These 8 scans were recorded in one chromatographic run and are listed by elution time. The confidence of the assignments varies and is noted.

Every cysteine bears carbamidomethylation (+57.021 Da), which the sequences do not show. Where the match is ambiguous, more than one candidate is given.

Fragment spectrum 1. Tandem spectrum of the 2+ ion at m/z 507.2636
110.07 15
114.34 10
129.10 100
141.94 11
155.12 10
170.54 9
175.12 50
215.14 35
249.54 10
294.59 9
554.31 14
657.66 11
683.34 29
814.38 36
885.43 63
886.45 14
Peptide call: KAMEELHR, 0.99
Peak assignments: [(110.07, "immonium H"), (175.12, "y1"), (554.31, "y4"), (814.38, "y6"), (885.43, "y7")]

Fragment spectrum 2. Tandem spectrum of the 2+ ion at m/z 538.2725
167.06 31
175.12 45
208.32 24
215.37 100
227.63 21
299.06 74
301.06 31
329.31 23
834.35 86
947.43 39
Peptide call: KLGAESEGER, 0.90
Peak assignments: [(175.12, "y1"), (834.35, "y8"), (947.43, "y9")]

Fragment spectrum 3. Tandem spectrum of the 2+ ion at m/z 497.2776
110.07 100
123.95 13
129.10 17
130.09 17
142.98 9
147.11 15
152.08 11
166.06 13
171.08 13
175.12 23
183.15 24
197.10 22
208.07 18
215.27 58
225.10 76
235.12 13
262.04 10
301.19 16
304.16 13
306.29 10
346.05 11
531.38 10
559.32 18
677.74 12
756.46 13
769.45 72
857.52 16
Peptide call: SHPIVAVDR, 0.90
Peak assignments: [(110.07, "immonium H"), (175.12, "y1"), (197.10, "a2"), (225.10, "b2"), (235.12, "HP internal"), (559.32, "y5"), (769.45, "y7")]

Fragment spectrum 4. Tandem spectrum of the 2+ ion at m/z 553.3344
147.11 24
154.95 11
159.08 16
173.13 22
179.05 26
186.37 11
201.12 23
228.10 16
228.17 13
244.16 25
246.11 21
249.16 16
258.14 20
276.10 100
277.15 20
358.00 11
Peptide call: TGSIYIVKPK, 0.90
Peak assignments: [(147.11, "y1"), (159.08, "b2"), (228.10, "b3-H2O"), (244.16, "y2"), (246.11, "b3"), (258.14, "GSI internal")]

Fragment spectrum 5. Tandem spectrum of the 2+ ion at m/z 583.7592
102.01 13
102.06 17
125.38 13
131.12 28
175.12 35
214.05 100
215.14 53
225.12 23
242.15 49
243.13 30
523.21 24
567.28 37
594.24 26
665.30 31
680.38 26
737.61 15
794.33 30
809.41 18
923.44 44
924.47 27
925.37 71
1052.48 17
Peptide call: IQMEAAGMCR, 0.99
Peak assignments: [(175.12, "y1"), (225.12, "b2-NH3"), (242.15, "b2"), (523.21, "y4"), (594.24, "y5"), (665.30, "y6"), (794.33, "y7"), (925.37, "y8")]

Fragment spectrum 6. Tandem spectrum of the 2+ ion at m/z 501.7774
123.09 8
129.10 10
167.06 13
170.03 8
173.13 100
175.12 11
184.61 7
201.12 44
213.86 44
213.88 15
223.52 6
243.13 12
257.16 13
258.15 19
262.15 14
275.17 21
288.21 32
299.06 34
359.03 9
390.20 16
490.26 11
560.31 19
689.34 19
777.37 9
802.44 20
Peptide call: SLIEAVDQK, 0.99
Peak assignments: [(129.10, "y1-H2O"), (173.13, "a2"), (201.12, "b2"), (257.16, "y2-H2O"), (258.15, "y2-NH3"), (275.17, "y2"), (390.20, "y3"), (560.31, "y5"), (689.34, "y6"), (802.44, "y7")]

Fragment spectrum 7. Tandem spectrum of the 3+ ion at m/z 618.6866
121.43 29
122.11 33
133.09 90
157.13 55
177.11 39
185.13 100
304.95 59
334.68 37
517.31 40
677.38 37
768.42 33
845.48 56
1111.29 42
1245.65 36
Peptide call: ALVAELGGGVAANITSIAAR, 0.60; alternatively another sequence or form, 0.40
Peak assignments: [(157.13, "a2"), (185.13, "b2"), (517.31, "y5"), (677.38, "y15-NH3^2"), (768.42, "b9"), (845.48, "y8")]

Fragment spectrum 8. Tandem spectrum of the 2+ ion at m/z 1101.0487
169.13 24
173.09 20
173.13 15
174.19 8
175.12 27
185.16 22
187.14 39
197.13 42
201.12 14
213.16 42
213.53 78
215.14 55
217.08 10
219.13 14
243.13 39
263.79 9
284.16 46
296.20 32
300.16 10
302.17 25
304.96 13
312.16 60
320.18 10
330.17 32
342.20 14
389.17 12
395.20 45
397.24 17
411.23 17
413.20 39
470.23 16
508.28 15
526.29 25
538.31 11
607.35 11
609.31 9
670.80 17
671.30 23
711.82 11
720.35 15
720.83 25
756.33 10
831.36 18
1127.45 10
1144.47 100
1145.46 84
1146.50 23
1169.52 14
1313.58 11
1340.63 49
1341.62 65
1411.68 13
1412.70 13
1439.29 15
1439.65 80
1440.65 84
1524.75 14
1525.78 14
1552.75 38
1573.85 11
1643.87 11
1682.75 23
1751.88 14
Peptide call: TATDGNDRPTDPVVIESITIS, 0.90
Peak assignments: [(173.09, "b2"), (201.12, "y2-H2O"), (219.13, "y2"), (296.20, "PVV internal"), (302.17, "y3-H2O"), (312.16, "DPV internal"), (320.18, "y3"), (330.17, "IES internal"), (342.20, "VIE internal"), (389.17, "b4"), (413.20, "TDPV internal"), (470.23, "DRPT internal"), (670.80, "b13^2"), (671.30, "b13^2 isotope"), (711.82, "b14-NH3^2"), (720.35, "b14^2"), (831.36, "b8"), (1127.45, "b11-NH3"), (1144.47, "b11"), (1340.63, "b13"), (1341.62, "b13 isotope"), (1411.68, "a14"), (1439.65, "b14"), (1440.65, "b14 isotope"), (1524.75, "a15"), (1552.75, "b15")]

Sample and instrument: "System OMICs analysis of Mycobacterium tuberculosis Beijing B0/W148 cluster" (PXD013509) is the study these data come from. Sample organism: Mycobacterium tuberculosis. Experimental condition: material: cells; medium: Middlebrook 7H9 with OADC; extract: whole-cell lysate, in-gel trypsin digest. The peptides result from digestion with trypsin. The spectra were recorded on Q Exactive.